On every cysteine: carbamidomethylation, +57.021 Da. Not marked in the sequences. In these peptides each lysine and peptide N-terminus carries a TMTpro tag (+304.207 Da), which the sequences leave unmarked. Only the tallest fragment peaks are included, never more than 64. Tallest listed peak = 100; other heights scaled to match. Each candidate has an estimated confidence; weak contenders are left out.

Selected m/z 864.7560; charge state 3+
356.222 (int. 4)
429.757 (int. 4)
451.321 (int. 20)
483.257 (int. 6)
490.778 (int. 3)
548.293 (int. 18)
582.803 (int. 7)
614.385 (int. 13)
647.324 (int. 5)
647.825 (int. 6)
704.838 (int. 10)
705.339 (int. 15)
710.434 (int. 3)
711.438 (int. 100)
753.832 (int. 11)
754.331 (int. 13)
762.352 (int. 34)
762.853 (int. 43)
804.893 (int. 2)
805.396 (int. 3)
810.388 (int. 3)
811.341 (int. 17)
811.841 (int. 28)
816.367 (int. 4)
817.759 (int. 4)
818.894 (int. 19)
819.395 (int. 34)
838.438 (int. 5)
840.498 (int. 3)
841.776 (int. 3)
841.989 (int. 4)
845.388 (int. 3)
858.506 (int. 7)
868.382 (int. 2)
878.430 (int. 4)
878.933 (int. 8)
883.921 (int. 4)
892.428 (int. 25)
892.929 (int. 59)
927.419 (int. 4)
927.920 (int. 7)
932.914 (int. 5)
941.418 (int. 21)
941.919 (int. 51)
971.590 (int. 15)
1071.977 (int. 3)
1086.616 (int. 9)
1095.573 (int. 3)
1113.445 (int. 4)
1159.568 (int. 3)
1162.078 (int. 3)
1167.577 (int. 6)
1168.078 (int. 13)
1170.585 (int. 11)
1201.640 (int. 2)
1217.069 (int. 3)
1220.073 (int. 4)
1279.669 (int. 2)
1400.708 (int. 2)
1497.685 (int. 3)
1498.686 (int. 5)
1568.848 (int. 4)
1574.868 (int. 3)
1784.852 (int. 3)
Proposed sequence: YNREIDS(+79.97)EDDIFPYK
Est. probability: 99%
Lower-ranked matches: nothing close
Chemical formula: C101[13C]14H173N22[15N]4O39P
Monoisotopic mass: 2591.2442 Da
Mass error: +0.8 ppm
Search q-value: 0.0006
Protein: Gamma-tubulin complex component, putative (PF3D7_1443600, Q8IL35)
Observed mass: 2591.246 Da
Stretches of unproven order: Y1-R3, E4-I5, S7-E8
Ion assignments: y3++ at 356.222; y4++ at 429.757; y1 at 451.321; b5++ at 490.778; b6++ at 548.293; b7-H3PO4++ at 582.803; y2 at 614.385; b8-H3PO4++ at 647.324; b8-H3PO4++ isotope at 647.825; b9-H3PO4++ at 704.838; b9-H3PO4++ isotope at 705.339; a3 at 710.434; y3 at 711.438; b9++ at 753.832; b9++ isotope at 754.331; b10-H3PO4++ at 762.352; b10-H3PO4++ isotope at 762.853; b10++ at 811.341; b10++ isotope at 811.841; b11-H3PO4++ at 818.894; b11-H3PO4++ isotope at 819.395; y4-H2O at 840.498; y4 at 858.506; y12-H3PO4++ at 878.933; b12-H3PO4++ at 892.428; y12++ at 927.920; b12++ at 941.418; y5 at 971.590; y6 at 1086.616; b6 at 1095.573; y7 at 1201.640; y9 at 1497.685; y9 isotope at 1498.686

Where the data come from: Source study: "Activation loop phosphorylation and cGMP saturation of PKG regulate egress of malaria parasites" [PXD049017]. Taxonomy: Plasmodium falciparum 3D7. Proteins were proteolysed with trypsin. Recorded with CID fragmentation (instrument: Orbitrap Eclipse).